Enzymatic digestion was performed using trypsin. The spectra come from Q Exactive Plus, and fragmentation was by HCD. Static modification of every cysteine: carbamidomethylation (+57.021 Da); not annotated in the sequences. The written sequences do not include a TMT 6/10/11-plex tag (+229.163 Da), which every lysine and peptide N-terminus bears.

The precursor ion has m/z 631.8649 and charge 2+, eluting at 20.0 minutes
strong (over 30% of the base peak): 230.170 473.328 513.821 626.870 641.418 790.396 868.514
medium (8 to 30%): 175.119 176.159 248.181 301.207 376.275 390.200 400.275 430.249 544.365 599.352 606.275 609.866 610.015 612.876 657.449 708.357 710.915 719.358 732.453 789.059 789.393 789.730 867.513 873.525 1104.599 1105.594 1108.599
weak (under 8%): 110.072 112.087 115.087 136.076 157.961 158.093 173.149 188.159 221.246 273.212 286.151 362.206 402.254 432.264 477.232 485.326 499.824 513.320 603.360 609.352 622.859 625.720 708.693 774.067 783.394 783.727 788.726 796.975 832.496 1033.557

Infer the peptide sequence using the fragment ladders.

The precursor at m/z 631.8649 with charge 2+ has a neutral mass of 1261.715 Da.

y ladder (C-terminus first), start = water + proton (19.018):
y1 376.275: +357.257 = K(+229.16)
y2 473.328: +97.053 = P
y3 544.365: +71.037 = A
y4 657.449: +113.084 = L/I
y6 873.525: +216.076 = a gap, perhaps D + T, or E + S
Beyond the last y ion, up to the whole peptide (MH+): 389.20 = C(+57.02) with the terminal +229.16

Reading the b ions from the N-terminus, with a proton (1.007) as the start:
b1 390.200: +389.193 = C(+57.02) with the terminal +229.16
b2 477.232: +87.032 = S
b3 606.275: +129.043 = E
b4 719.358: +113.083 = L/I
b5 790.396: +71.038 = A
Subtracting water and the last b ion from MH+: 454.32 = a gap, perhaps K(+229.16) + P

CSEIAPK matches; calculated mass 1261.711 Da. The ladders do not distinguish L from I.

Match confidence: very strong
Fragment matches: cleaved tag (230.170), a_1 (362.206), y_1 (376.275), b_1 (390.200), y_2 (473.328), b_2 (477.232), y_3 (544.365), b_3 (606.275), prec-H2O(2+) (622.859), y_4 (657.449), b_4 (719.358), b_5 (790.396), y_6 (873.525)